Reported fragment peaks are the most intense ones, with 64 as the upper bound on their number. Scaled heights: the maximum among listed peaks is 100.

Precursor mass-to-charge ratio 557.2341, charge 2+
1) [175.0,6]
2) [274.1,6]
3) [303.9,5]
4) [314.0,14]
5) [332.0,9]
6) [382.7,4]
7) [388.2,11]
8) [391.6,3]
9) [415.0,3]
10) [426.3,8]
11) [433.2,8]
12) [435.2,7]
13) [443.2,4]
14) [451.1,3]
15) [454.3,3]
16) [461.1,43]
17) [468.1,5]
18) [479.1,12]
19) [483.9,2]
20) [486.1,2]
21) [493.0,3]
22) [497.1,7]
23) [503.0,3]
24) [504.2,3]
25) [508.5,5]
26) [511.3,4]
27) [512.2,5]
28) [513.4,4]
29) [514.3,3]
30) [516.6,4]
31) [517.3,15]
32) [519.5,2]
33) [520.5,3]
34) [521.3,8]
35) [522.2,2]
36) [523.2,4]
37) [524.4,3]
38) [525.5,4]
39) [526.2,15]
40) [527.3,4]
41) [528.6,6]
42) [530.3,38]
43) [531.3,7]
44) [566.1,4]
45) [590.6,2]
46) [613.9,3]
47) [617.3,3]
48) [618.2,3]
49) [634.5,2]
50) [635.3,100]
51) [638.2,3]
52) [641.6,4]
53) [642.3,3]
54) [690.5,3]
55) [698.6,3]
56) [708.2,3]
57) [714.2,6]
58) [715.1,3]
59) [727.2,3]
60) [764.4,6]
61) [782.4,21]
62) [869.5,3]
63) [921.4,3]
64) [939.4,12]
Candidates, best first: {"(+27.99)-TDSFSC(+57.02)NVR": "highly likely"}
Molecular formula: C44H68N14O18S; Calculated monoisotopic mass: 1112.4557 Da; Order taken from the database: T1-S3
Fragment assignments: 175.0 is y1, 274.1 is y2, 388.2 is y3, 635.3 is y5, 782.4 is y6, 332.0 is b3, 479.1 is b4, 566.1 is b5, 939.4 is b8, 617.3 is y5-H2O, 764.4 is y6-H2O, 426.3 is y7-H2O++, 314.0 is b3-H2O, 461.1 is b4-H2O, 708.2 is b6-H2O

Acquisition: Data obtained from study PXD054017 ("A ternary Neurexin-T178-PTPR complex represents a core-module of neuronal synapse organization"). Species listed for the study: Mus musculus and Rattus norvegicus. Recorded for this sample: material: brain membrane fraction; genotype: HA-CBLN1 knock-in; treatment: affinity purification with anti-HA-CBLN1; method: Orbitrap Elite, CID top10. Digestion of the proteins employed trypsin. Low-resolution MS/MS; allow 0.5 m/z on fragment masses.